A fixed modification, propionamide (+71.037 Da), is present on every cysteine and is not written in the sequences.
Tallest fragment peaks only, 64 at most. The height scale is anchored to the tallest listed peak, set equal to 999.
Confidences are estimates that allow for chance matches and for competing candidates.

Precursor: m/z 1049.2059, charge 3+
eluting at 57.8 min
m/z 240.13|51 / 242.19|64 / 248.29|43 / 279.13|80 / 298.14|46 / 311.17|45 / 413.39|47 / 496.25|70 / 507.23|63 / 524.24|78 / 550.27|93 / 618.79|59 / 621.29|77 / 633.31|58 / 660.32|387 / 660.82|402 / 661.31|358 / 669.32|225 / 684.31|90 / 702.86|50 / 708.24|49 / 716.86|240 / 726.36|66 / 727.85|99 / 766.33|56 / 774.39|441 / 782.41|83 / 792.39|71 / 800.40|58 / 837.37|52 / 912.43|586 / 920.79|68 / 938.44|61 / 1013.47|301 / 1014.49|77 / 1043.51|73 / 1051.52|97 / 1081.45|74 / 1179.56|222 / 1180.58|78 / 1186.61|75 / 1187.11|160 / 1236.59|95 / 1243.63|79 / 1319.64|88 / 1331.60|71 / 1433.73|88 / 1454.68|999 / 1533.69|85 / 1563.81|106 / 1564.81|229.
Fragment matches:
mz,ion
242.19,int LK
524.24,b5
550.27,y4
618.79,b11++
621.29,y5
633.31,a6
660.32,b12-H2O++
660.82,b12-H2O++ M+1
661.31,b6
669.32,b12++
716.86,b13-H2O++
727.85,y13++
774.39,b7
782.41,b14++
912.43,y8
1013.47,y9
1043.51,parent-NH3+++
1179.56,b10
1186.61,y21++
1187.11,y21++ M+1
1236.59,b11
1319.64,b12-H2O
1454.68,y13
1563.81,b14
Best match: ALSDHHIYLEGTLLKPNMVTPGHACTQK
Probability correct: 0.90
Next best: none
Modified residues: only the fixed ones | Molecular formula: C138H221N39O41S2 | Share of listed intensity explained: 73% | Protein's organism: Homo sapiens | Precursor neutral mass: 3144.596 Da | Order not fixed by the main ion series: A1-H5, Y8-E10, P16-V19, P21-H23, C25-K28

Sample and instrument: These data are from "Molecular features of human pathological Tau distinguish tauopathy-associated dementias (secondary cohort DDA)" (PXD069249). In terms of species, the sample is from Homo sapiens. Experimental condition: material: brain tissue, Brodmann area 39; extract: sarkosyl-insoluble fraction; clinical group: Pick's disease. Proteolysis was carried out with trypsin. Instrument: Q Exactive HF; fragmentation: HCD.